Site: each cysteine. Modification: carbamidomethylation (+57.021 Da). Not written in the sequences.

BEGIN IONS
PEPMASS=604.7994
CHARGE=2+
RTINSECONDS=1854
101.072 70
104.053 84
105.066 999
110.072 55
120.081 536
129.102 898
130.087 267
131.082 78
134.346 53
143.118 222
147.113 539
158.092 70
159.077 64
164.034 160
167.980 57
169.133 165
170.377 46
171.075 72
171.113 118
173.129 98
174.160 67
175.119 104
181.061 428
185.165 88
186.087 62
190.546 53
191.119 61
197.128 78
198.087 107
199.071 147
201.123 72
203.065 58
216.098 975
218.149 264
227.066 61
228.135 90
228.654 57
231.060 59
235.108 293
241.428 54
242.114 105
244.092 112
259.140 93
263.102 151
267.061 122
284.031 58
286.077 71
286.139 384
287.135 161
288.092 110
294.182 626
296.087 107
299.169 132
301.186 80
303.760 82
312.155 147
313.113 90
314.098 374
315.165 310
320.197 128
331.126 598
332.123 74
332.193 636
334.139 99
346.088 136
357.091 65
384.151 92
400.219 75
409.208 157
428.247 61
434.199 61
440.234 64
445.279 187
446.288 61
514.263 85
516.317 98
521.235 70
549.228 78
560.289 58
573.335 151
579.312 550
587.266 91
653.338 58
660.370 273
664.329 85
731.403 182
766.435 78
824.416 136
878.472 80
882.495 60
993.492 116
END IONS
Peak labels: b2 (216.098) | y1-H2O (129.102) | y3 (332.193) | b3 (331.126) | y1 (147.113) | F immonium (120.081) | b3-NH3 (314.098) | y3-NH3 (315.165) | y7 (660.370) | y1-NH3 (130.087) | y2 (218.149) | y4 (445.279) | y8 (731.403) | internal-ASGA (287.135) | y6 (573.335) | b2-NH3 (199.071) | internal-AIN (299.169) | y10 (993.492) | b2-H2O (198.087) | internal-DFA (334.139) | y5 (516.317) | b3-H2O (313.113) | y9 (878.472) | b5 (549.228) | y2-NH3 (201.123) | a5 (521.235) | Q immonium (101.072) | y4-NH3 (428.247)
Potential peptides:
- SQDFASGAINAK: 99%
Mods: none
Chemical formula: C51H81N15O19
Calculated mass: 1207.5833 Da
Precursor error: +0.8 ppm
Bonds covered: 10 of 11
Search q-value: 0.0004
Protein: RE62495p (SmydA-9, Q8SYH2)
Location: 333-344
Taxon: Drosophila melanogaster

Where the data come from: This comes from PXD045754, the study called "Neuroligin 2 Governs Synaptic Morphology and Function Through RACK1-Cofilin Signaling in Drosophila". Sample from Drosophila melanogaster. The study asks how Drosophila Neuroligin 2 (DNlg2) controls F-actin assembly at the neuromuscular junction. Mass spectrometry was used to find DNlg2-interacting proteins. One experiment used GFP-Trap pull-down of EGFP-tagged DNlg2 against a GFP-only control. The other used GST pull-downs of the extracellular and intracellular DNlg2 fragments incubated with adult fly head lysate. Recorded for this sample: extract: affinity pull-down. Proteins were cut into peptides with trypsin. The instrument was Q Exactive, and the fragmentation method was HCD.